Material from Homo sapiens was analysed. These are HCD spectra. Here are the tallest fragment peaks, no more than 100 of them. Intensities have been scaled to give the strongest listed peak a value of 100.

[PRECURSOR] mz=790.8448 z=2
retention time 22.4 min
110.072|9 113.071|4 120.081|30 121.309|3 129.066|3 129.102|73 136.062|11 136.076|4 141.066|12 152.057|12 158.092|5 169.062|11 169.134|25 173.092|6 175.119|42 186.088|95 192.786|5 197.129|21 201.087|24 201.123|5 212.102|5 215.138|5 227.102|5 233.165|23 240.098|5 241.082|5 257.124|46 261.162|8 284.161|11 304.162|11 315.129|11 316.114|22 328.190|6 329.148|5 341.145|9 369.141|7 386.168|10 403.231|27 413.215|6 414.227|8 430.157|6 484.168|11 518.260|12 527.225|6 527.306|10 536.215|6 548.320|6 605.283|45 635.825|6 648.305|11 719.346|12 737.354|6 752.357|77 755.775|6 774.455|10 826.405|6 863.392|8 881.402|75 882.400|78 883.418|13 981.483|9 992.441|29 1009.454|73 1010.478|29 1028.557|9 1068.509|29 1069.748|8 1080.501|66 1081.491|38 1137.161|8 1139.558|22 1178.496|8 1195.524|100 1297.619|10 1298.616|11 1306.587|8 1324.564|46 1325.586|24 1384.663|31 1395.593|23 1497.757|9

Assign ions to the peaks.
* 175.119 = y_1 +R
* 304.162 = y_2 +E
* 403.231 = y_3 +V
* 518.260 = y_4 +D
* 605.283 = y_5 +S
* 752.357 = y_6 +F
* 881.402 = y_7 +E
* 1009.454 = y_8 +Q
* 1080.501 = y_9 +A
* 1195.524 = y_10 +D
* 1324.564 = y_11 +E
* 1395.593 = y_12 +A
* 186.088 = b_2 +AN
* 257.124 = b_3 +A
* 386.168 = b_4 +E
* 863.392 = y_7-H2O
* 992.441 = y_8-NH3
* 1178.496 = y_10-NH3
* 169.062 = b_2-NH3
* 240.098 = b_3-NH3
* 369.141 = b_4-NH3
* 484.168 = b_5-NH3
* 158.092 = a_2
* 173.092 = AE-CO internal
* 201.087 = AE internal
* 315.129 = NAE internal
* 316.114 = AED internal
* 329.148 = AQE internal
* 430.157 = NAED internal
* 120.081 = immonium F
* 882.400 = y_7 iso1

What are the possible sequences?
ANAEDAQEFSDVER
Certainty: high, 99%
Next best: n/a